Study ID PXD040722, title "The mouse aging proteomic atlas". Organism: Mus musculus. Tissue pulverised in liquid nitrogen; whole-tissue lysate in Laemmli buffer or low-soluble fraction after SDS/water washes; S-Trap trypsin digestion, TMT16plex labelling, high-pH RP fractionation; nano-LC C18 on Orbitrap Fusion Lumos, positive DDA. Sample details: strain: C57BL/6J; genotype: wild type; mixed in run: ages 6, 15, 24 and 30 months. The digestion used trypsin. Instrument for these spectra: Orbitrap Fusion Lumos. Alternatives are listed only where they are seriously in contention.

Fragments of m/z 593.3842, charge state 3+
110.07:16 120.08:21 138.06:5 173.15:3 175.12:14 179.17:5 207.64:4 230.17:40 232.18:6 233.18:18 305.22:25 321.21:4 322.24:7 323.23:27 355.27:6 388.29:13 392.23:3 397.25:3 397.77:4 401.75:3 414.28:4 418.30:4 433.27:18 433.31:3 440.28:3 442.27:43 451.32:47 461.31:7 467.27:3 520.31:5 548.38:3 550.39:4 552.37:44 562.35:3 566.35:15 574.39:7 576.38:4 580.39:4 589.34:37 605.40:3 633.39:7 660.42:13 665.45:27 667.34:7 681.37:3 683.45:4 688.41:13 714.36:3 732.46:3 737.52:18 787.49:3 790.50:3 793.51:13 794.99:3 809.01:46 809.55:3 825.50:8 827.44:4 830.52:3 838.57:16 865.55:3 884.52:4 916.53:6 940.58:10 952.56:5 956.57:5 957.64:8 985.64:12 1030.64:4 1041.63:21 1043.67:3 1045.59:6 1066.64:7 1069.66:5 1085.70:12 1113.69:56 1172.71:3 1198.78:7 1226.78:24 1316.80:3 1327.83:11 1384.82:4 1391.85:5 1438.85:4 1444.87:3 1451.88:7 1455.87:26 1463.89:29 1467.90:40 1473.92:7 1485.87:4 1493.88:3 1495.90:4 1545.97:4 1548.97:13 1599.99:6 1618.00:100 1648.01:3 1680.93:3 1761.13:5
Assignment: [+304.2071]-K[+304.2071]TFQLTK[+304.2071]
Match probability: 75%
Also possible: [+304.2071]-K[+304.2071]TFQITK[+304.2071], 20%
Leucine and isoleucine cannot be told apart here.
What each peak is for the leading candidate:
120.08	Imm-F
305.22	intact tag
451.32	y1
552.37	y2
665.45	y3
737.52	b1
793.51	y4
838.57	b2
940.58	y5
957.64	a3
985.64	b3
1041.63	y6
1085.70	a4
1113.69	b4
1198.78	a5
1226.78	b5
1327.83	b6